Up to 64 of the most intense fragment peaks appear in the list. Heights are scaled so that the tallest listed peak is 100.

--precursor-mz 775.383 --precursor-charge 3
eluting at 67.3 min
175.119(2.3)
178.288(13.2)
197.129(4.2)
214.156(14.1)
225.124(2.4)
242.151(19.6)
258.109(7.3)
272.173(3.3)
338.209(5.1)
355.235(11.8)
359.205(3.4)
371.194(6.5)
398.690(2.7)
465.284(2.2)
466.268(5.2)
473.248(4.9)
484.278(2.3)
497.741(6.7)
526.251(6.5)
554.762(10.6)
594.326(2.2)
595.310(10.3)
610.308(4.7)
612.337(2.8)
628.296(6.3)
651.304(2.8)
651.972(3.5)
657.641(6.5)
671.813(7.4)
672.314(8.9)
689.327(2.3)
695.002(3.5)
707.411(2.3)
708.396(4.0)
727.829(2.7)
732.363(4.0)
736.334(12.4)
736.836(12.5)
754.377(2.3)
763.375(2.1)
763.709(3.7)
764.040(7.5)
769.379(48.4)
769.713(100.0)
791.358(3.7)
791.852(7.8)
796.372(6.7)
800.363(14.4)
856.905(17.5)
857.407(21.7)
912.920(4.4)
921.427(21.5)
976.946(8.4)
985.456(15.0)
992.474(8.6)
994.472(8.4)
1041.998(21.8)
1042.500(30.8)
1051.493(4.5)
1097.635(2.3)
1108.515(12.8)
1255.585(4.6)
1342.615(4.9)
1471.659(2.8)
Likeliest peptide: QLLQELQESFGGPTGEHNSPR
Estimated confidence: 99%
Modifications: none; Molecular formula: C99H154N30O35; Bond coverage: 17 of 20; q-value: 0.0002; Observed mass: 2323.127 Da
Interpreted peaks: 175.119 = y1 | 214.156 = a2 | 225.124 = b2-NH3 | 242.151 = b2 | 258.109 = internal-QE | 272.173 = y2 | 338.209 = b3-NH3 | 355.235 = b3 | 359.205 = y3 | 371.194 = internal-LQE | 398.690 = y7²⁺ | 465.284 = b4-H2O | 466.268 = b4-NH3 | 473.248 = y4 | 484.278 = internal-LLQE | 497.741 = y9²⁺ | 526.251 = y10²⁺ | 554.762 = y11²⁺ | 594.326 = b5-H2O | 595.310 = b5-NH3 | 610.308 = y5 | 612.337 = b5 | 628.296 = y12²⁺ | 671.813 = y13²⁺ | 672.314 = y13²⁺ M+1 | 695.002 = y19³⁺ | 707.411 = b6-H2O | 708.396 = b6-NH3 | 736.334 = y14²⁺ | 736.836 = y14²⁺ M+1 | 769.379 = p-H2O³⁺ | 769.713 = p-NH3³⁺ | 791.358 = y15-H2O²⁺ | 791.852 = y15-NH3²⁺ | 796.372 = y7 | 800.363 = y15²⁺ | 856.905 = y16²⁺ | 857.407 = y16²⁺ M+1 | 912.920 = y17-NH3²⁺ | 921.427 = y17²⁺ | 976.946 = y18-NH3²⁺ | 985.456 = y18²⁺ | 994.472 = y9 | 1041.998 = y19²⁺ | 1042.500 = y19²⁺ M+1 | 1051.493 = y10 | 1108.515 = y11 | 1255.585 = y12 | 1342.615 = y13 | 1471.659 = y14

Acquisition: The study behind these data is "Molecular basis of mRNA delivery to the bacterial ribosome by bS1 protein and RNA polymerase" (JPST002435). The sample originates from Escherichia coli. Sample details: fraction: peptide SEC fraction 9. The peptides come from proteins digested with trypsin. Spectra from Orbitrap Fusion Lumos, fragmentation method HCD.